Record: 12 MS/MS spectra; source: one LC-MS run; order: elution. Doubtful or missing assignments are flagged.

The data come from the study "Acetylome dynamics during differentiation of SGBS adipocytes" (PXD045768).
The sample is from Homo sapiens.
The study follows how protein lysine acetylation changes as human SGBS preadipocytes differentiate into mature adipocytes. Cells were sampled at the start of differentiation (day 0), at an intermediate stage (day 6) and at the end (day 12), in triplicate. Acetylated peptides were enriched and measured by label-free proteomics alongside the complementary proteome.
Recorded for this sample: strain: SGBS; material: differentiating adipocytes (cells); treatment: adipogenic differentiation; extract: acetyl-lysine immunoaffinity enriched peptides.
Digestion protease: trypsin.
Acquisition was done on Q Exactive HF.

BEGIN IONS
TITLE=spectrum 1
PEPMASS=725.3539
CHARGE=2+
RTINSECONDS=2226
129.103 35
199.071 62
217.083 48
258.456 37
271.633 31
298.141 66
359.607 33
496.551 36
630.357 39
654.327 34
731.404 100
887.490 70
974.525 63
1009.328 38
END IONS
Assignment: DTVC(cam)SGVTGAANVAK [probable]
Formula: C58H100N18O23S; Matched intensity: 70%; Species: Homo sapiens; Order taken from the database: D1-T2, V3-C4, G6-V7, G9-K15
Peak annotations: y7 = 630.357, y8 +T = 731.404, y10 +GV = 887.490, y11 +S = 974.525, b2 +DT = 217.083, y1-H2O = 129.103, b2-H2O = 199.071, b3-H2O = 298.141

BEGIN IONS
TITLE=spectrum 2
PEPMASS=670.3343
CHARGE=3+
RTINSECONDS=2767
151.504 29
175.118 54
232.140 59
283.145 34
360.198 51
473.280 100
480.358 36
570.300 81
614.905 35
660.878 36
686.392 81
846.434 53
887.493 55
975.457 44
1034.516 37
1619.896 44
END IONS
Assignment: EK(ac)LHAVNAEEC(cam)NVLQGR [probable]
Formula: C83H137N27O29S; Matched intensity: 58%; Species: Homo sapiens; Order taken from the database: E1-E9, N12-V13
Peak annotations: y1 +R = 175.118, y2 +G = 232.140, y3 +Q = 360.198, y4 +L = 473.280, y6 +NV = 686.392, y7 +C(cam) = 846.434, y8 +E = 975.457, b9 = 1034.516

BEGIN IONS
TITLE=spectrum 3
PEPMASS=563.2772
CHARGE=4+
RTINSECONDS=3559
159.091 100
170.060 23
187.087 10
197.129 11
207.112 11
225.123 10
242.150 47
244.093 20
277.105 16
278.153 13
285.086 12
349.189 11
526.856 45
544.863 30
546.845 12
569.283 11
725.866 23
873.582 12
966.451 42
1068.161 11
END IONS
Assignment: AK(ac)WDAWNELKGTSKEDAMK [probable]
Formula: C99H152N26O32S; Matched intensity: 57%; Species: Homo sapiens; Order taken from the database: A1-K2, W3-W6, N7-K10, G11-D16, M18-K19
Peak annotations: y2 +MK = 278.153, y3 +A = 349.189, y9 = 966.451, y13++ = 725.866, b2 +AK(ac) = 242.150, b2-NH3 = 225.123, int. NE = 244.093, W immonium = 159.091

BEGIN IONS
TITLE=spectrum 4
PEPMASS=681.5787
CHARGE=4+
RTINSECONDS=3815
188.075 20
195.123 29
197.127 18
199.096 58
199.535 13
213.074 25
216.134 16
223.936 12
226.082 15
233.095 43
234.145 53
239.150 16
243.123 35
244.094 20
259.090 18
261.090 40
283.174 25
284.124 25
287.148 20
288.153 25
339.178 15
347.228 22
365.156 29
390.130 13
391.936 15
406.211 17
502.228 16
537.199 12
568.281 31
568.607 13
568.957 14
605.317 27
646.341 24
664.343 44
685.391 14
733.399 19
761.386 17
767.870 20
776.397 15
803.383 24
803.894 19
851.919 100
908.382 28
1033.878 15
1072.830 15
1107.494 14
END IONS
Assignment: MEEFKDQLPADEC(cam)NK(ac)LKEEISK [probable]; alternatively MEEFKDQLPADEC(cam)NKLK(ac)EEISK [unlikely]
Formula: C116H187N29O42S2; Matched intensity: 47%; Species: Homo sapiens; Order taken from the database: M1-E2, K5-Q7, D11-L16, S21-K22
Peak annotations for the first candidate: y2 +SK = 234.145, y3 +I = 347.228, y5 +EE = 605.317, y6 +K = 733.399, y12++ = 767.870, y13++ +A = 803.383, y14++ +P = 851.919, y14+++ = 568.281, b2 +ME = 261.090, b3 +E = 390.130, b4 +F = 537.199, b7 +KDQ = 908.382, y2-H2O = 216.134, b8-H2O++ = 502.228, a2 = 233.095, int. DQ = 244.094, int. EE = 259.090, int. PAD = 284.124

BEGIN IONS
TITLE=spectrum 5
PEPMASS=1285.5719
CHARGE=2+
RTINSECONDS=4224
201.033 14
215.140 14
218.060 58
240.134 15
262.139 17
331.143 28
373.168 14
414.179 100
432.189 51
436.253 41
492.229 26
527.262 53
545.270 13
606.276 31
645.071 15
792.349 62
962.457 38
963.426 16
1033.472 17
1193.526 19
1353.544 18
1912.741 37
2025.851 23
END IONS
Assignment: GC(cam)ITIIGGGDTATC(cam)C(cam)AK(ac)WNTEDK [confident]
Formula: C105H168N30O39S3; Matched intensity: 79%; Species: Homo sapiens; Order taken from the database: G1-C2, I6-T13, C15-A16, T20-E21, D22-K23
Peak annotations: y2 +DK = 262.139, y4 +TE = 492.229, y5 +N = 606.276, y6 +W = 792.349, y7 +K(ac) = 962.457, y9 +C(cam)A = 1193.526, y10 +C(cam) = 1353.544, y18 = 2025.851, b2 +GC(cam) = 218.060, b3 +I = 331.143, b4 +T = 432.189, b5 +I = 545.270, y3-H2O = 373.168, b4-H2O = 414.179, b5-H2O = 527.262, int. IT = 215.140

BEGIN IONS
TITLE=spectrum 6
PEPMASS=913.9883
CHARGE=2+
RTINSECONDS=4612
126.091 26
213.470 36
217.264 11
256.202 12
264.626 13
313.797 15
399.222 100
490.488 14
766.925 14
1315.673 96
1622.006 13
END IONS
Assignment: VEK(ac)IPGGIIEDSC(cam)VLR [possible]
Peak annotations: y12 = 1315.673, b3 +VEK(ac) = 399.222, K(ac)-NH3 immonium = 126.091

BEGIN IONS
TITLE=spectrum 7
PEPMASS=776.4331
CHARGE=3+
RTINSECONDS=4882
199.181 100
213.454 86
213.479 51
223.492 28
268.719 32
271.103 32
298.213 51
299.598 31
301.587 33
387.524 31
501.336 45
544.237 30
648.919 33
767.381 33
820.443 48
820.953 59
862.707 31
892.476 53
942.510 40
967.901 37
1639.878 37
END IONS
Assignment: IIAFVGSPVEDNEKDLVK(ac)LAK [possible]; alternatively IIAFVGSPVEDNEKDLVKLAK(ac) [unlikely]
Peak annotations for the first candidate: y4 = 501.336, y14 = 1639.878, y14++ = 820.443, y16++ +GS = 892.476, b3 +IIA = 298.213, a2 = 199.181

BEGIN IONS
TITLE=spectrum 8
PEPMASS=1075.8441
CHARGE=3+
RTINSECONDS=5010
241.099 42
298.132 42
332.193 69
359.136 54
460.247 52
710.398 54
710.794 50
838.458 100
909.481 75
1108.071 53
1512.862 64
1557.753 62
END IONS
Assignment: WGDAGAEYVVESTGVFTTM(ox)EK(ac)AGAHLQGGAK [possible]
Peak annotations: y4 = 332.193, y5 +Q = 460.247, y7 +HL = 710.398, y9 +GA = 838.458, y10 +A = 909.481, y15 = 1557.753, b3 +WGD = 359.136

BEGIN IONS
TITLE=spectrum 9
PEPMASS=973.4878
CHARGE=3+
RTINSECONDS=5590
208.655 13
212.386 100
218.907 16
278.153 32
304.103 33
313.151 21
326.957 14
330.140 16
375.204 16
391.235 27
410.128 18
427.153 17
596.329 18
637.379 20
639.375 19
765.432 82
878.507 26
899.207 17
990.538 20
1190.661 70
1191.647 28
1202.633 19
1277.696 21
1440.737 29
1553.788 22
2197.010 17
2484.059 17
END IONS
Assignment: ASNGDAWVEAHGK(ac)LYSPSQIGAFVLMK [probable]
Formula: C132H200N34O39S; Matched intensity: 50%; Species: Homo sapiens; Order taken from the database: A1-G4, D5-L14, P17-Q19, G21-A22, F23-V24, M26-K27
Peak annotations: y2 +MK = 278.153, y3 +L = 391.235, y5 +FV = 637.379, y7 +GA = 765.432, y8 +I = 878.507, y11 +PSQ = 1190.661, y12 +S = 1277.696, y13 +Y = 1440.737, b4 = 330.140, b5-H2O = 427.153, int. PSQ = 313.151, int. GAFV = 375.204

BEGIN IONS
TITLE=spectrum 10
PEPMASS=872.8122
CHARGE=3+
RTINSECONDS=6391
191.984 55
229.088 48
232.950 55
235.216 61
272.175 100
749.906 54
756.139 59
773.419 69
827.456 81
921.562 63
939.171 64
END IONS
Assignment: unassigned

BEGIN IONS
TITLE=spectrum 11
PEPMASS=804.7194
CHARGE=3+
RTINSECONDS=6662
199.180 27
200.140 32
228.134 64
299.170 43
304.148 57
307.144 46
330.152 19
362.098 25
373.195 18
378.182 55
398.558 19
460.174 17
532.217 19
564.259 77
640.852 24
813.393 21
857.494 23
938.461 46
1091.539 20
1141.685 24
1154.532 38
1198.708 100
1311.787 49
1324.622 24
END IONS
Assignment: LIDDMVAQAMK(ac)SEGGFIWAC(cam)K [probable]
Formula: C106H166N26O32S3; Matched intensity: 37%; Species: Homo sapiens; Order taken from the database: L1-K11, S12-E13, G14-I17, C20-K21
Peak annotations: y2 +C(cam)K = 307.144, y3 +A = 378.182, y4 +W = 564.259, y8 = 938.461, y10 +SE = 1154.532, a2 = 199.180, int. VAQ = 299.170

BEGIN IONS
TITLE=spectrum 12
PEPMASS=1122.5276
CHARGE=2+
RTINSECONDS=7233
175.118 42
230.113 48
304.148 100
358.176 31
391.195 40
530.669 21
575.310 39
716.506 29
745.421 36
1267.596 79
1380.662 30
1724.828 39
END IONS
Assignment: TQQYDDLIDEFMK(ac)AITDR [probable]
Formula: C97H150N24O35S; Matched intensity: 65%; Species: Homo sapiens; Order taken from the database: T1-Q2, Y4-L7, D9-M12, A14-I15, T16-D17
Peak annotations: y1 +R = 175.118, y3 +TD = 391.195, y5 +AI = 575.310, y6 +K(ac) = 745.421, y10 = 1267.596, y11 +I = 1380.662, b2 +TQ = 230.113, b3 +Q = 358.176